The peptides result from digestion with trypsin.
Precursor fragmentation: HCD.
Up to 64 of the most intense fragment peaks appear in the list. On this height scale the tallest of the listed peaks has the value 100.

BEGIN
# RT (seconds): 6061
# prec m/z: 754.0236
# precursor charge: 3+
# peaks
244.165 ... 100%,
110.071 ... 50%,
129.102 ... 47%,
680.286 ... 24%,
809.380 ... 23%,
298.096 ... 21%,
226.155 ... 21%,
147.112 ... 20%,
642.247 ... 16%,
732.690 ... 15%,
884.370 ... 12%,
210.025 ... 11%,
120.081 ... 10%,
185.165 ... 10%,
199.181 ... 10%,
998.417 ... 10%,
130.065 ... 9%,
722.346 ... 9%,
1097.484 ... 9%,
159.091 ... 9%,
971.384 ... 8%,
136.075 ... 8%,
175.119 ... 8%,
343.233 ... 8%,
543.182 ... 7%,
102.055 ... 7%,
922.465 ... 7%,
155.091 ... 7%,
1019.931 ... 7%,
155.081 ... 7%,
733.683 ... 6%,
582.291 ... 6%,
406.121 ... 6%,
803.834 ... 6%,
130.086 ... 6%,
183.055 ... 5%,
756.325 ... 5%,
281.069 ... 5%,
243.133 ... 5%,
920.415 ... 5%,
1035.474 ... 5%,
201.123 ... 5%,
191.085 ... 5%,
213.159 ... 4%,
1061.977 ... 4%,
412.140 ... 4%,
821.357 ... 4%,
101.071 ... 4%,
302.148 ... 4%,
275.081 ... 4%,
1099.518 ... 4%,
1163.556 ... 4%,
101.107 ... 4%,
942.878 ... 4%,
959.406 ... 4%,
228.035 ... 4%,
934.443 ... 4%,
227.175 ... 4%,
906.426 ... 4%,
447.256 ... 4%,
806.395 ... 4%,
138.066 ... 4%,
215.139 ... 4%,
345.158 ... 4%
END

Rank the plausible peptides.
#1 HC(cam)NMVLENVKEM(ox)WTEVPK - high

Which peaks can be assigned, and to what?
y2 244.165
imm H 110.071
y1-H2O 129.102
b2 298.096
y2-H2O 226.155
y1 147.112
b5 642.247
precursor-CH4SO 3+ 732.690
b7 884.370
int(VL-CO) 185.165
b8 998.417
b9 1097.484
imm W 159.091
y3 343.233
b4 543.182
imm E 102.055
y9 2+ 582.291
int(C(cam)NM) 406.121
y1-NH3 130.086
int(LE) 243.133
y8 1035.474
int(VL) 213.159
b3 412.140
int(C(cam)N) 275.081
imm K 101.107
int(LE-CO) 215.139
int(NMV) 345.158

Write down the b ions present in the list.
b2, b3, b4, b5, b7, b8 and b9.

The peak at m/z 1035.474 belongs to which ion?
At m/z 1035.474 the ion is y8, which denotes the last 8 residues (EMWTEVPK), charge 1+.

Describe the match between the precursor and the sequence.
The m/z calculates to 754.0235, so the error is +0.1 ppm.

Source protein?
Small nuclear ribonucleoprotein Sm D2 (SNRPD2, P62316), residues 62 to 79.